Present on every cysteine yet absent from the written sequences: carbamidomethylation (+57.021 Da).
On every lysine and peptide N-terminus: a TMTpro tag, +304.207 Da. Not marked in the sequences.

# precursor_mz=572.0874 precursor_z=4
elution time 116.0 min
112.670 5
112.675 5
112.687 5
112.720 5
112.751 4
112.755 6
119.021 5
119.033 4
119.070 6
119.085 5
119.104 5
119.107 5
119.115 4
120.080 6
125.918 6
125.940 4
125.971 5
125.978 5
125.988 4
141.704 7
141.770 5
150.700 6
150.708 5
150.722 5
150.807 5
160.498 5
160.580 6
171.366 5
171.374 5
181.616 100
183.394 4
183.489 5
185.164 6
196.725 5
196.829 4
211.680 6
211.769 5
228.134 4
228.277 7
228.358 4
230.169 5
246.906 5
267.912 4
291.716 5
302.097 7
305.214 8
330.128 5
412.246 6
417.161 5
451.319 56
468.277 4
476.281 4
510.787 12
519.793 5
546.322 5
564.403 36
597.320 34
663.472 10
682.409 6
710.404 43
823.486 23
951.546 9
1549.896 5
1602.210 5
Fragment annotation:
302.097  DDA internal
305.214  cleaved tag
330.128  VDD internal
417.161  SVDD internal
451.319  y1
468.277  b1
564.403  y2
597.320  b2
663.472  y3
682.409  a3
710.404  b3
823.486  b4
951.546  b5
Leading candidate: YEILQSVDDAAIVIK (99%)
Mods: only the fixed ones
Formula: C92[13C]14H175N19[15N]4O31
Theoretical neutral mass: 2284.3175 Da
Precursor error: +1.3 ppm
Protein match: Interleukin enhancer-binding factor 3 (ILF3, Q12906)
Protein's organism: Homo sapiens

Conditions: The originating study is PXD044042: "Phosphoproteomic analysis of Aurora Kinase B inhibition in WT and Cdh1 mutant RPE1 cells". The biological source of the sample is Homo sapiens. Recorded for this sample: strain: RPE1; material: cells; tmt mix: wild type and Cdh1 mutant, barasertib and untreated. Proteolysis: trypsin. MS instrument: Orbitrap Eclipse | fragmentation: HCD.